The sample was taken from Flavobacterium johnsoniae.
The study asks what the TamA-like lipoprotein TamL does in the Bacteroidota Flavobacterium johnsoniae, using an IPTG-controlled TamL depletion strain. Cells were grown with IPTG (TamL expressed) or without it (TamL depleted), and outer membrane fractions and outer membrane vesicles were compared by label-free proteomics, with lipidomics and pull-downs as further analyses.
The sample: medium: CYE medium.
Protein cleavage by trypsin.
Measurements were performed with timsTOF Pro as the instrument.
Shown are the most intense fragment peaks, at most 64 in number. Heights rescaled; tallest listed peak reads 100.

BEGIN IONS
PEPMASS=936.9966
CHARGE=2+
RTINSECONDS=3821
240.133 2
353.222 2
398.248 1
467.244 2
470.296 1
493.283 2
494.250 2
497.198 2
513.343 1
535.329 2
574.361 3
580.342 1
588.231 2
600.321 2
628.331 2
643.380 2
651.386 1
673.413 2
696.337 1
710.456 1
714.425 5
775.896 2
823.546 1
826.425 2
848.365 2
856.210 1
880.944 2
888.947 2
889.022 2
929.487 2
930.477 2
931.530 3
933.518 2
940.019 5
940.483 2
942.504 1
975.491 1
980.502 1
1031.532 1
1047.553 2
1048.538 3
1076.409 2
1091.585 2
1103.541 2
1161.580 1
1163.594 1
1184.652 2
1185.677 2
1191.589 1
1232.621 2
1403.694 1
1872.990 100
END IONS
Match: LKLDATAGYNYQLFQK
Confidence: 0.90
Close rivals: -
PTMs: none | Molecular formula: C87H133N21O25 | Explained intensity: 57% | Bond coverage: 5 of 15 | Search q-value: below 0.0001 | Source protein: Iron complex outermembrane recepter protein (SAMN05444388_101540, A0A1M5GRV9) | Location: 516-531 | Organism: Flavobacterium johnsoniae | Neutral mass: 1871.979 Da
Fragment matches: 1872.990 p; 933.518 b9; 535.329 y4; 1103.541 y8; 1047.553 b10; 940.483 y7; 1403.694 y12; 470.296 b4